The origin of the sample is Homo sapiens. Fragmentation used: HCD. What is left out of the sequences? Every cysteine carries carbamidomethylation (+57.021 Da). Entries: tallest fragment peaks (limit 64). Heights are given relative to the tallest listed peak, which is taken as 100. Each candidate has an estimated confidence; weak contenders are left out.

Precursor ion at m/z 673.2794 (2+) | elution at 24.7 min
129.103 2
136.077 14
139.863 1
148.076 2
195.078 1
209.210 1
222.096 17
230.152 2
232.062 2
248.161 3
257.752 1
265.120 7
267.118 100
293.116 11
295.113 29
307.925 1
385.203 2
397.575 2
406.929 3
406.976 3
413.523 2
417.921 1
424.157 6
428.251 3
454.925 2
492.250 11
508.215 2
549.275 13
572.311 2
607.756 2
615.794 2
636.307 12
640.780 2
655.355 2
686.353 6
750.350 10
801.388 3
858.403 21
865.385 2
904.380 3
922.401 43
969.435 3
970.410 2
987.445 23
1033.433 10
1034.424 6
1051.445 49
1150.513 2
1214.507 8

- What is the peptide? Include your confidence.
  {"MYEGDNSGPM[Oxidation]TK": "very strong, 99%"}

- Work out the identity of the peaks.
  y1-H2O	129.10
imm(Y)	136.08
y2-H2O	230.15
y2	248.16
internal YE-CO	265.12
a2	267.12
internal YE	293.12
b2	295.11
b3	424.16
y4-CH4SO	428.25
y4	492.25
y5	549.28
y6-CH4SO	572.31
y11++	607.76
y6	636.31
y7-CH4SO	686.35
y7	750.35
y9-CH4SO	858.40
y8	865.39
y9	922.40
y10-CH4SO	987.45
y10-H2O	1033.43
y10-NH3	1034.42
y10	1051.45
y11-CH4SO	1150.51
y11	1214.51

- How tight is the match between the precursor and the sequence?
  With a calculated m/z of 673.2736, the error comes to +8.6 ppm.

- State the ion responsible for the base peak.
  m/z 267.118, ion a2, the first 2 residues (MY), charge 1+, minus CO.

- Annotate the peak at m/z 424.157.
  It is b3 at m/z 424.157: the first 3 residues (MYE), charge 1+.